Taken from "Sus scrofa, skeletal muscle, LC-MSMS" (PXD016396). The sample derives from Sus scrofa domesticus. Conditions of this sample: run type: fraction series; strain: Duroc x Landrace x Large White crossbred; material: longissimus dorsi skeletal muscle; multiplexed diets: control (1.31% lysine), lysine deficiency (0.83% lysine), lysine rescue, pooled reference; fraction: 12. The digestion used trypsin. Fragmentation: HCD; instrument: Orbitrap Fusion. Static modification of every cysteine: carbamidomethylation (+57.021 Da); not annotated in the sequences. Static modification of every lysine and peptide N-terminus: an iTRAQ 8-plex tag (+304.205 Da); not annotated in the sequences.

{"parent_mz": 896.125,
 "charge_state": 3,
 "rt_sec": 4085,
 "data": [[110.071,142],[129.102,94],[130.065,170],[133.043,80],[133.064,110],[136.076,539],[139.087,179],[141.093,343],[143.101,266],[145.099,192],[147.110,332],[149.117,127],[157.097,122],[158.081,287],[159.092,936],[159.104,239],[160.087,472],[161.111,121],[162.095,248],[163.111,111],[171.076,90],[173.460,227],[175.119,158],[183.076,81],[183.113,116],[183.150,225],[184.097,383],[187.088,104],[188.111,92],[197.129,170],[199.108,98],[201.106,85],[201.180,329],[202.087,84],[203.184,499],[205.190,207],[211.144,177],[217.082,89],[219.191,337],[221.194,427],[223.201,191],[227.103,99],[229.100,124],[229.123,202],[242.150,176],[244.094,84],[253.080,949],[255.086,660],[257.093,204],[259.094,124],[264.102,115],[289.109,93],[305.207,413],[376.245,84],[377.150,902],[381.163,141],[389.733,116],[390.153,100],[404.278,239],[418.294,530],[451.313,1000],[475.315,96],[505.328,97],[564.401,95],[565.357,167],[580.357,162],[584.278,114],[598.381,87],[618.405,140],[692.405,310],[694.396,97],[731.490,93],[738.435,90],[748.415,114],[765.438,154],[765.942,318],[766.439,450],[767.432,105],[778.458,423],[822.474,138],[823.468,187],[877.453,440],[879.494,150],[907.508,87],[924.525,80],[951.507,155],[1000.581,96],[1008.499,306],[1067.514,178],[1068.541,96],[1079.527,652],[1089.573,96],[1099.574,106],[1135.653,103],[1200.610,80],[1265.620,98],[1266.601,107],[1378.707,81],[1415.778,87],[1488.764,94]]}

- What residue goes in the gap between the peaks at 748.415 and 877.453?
  Gap of 129.038 observed, consistent with residue mass 129.043 for glutamate (E).

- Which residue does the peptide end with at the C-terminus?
  Lysine, written K.

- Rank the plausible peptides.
  IGGSEEMAWLQICEPTEK [99%]

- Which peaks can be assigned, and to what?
  451.313 (y1), 580.357 (y2), 778.458 (y4), 389.733 (y4^2+), 907.508 (y5), 1067.514 (y6), 418.294 (b1), 475.315 (b2), 748.415 (b5), 877.453 (b6), 1008.499 (b7), 1079.527 (b8), 1265.620 (b9), 1378.707 (b10), 1488.764 (b11-H2O), 133.043 (immonium C(cam)), 159.092 (immonium W)

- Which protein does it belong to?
  Myomesin 2 (MYOM2, A0A8D1E6J6), residues 1301 to 1318 (not unique: other genes encoding it, 1).

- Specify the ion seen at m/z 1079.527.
  Identity of m/z 1079.527: b8 - the first 8 residues (IGGSEEMA), charge 1+.